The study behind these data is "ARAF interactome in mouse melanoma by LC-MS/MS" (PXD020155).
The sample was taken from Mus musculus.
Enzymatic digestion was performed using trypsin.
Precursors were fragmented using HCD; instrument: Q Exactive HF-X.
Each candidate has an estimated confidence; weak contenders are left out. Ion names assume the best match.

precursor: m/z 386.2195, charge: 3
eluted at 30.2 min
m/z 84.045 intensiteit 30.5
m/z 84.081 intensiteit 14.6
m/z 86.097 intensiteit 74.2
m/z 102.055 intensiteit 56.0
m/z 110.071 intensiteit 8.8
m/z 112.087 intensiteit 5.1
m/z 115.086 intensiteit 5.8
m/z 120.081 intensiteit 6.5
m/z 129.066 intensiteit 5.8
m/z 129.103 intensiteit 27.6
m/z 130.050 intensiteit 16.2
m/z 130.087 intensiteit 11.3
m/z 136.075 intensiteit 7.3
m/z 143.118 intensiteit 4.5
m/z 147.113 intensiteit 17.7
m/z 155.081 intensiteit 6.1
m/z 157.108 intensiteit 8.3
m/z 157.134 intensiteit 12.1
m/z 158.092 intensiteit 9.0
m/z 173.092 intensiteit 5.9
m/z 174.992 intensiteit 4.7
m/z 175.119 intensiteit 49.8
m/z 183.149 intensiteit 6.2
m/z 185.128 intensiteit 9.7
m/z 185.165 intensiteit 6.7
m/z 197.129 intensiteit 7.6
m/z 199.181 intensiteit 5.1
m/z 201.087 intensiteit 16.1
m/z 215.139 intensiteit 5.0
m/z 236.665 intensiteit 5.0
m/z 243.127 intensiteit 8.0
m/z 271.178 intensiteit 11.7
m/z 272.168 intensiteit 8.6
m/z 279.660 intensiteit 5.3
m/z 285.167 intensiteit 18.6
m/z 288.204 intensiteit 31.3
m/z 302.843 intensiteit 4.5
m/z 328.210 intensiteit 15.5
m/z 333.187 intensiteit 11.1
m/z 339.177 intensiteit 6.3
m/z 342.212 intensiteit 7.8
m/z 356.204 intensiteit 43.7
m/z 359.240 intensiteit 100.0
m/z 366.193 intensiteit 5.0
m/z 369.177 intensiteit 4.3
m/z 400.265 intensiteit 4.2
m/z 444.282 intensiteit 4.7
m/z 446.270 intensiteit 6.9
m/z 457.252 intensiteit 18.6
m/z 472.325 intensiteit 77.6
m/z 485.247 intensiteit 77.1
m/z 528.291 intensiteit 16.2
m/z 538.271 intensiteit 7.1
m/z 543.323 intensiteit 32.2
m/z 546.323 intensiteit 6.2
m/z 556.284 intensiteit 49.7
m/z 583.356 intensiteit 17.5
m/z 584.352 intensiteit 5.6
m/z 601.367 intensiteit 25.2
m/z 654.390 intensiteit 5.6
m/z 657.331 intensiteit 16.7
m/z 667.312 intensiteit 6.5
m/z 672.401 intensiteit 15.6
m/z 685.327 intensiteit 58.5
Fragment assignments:
ion	m/z
E-H2O immonium	84.045
L/I immonium	86.097
E immonium	102.055
R-NH3 immonium	112.087
y1-H2O	157.108
internal-LA-CO	157.134
y1-NH3	158.092
internal-AE-CO	173.092
y1	175.119
internal-LA	185.128
internal-AE	201.087
y4²⁺	236.665
b4²⁺	243.127
y2-NH3	271.178
b2	285.167
y2	288.204
a3	328.210
b3-NH3	339.177
y3-NH3	342.212
b3	356.204
y3	359.240
a4	457.252
y4	472.325
b4	485.247
a5	528.291
b5-H2O	538.271
b5	556.284
y5-H2O	583.356
y5	601.367
y6-H2O	654.390
a6	657.331
b6-H2O	667.312
y6	672.401
b6	685.327
Sequence: RQAEAELALR, probability 99%
Mods: none
Molecular formula: C48H85N17O16
Calculated monoisotopic mass: 1155.6360 Da
Precursor error: +0.6 ppm
Intensity explained: 77%
Bonds covered: 8 of 9
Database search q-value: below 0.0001
Neutral mass: 1155.637 Da
Stretches of unproven order: R1-Q2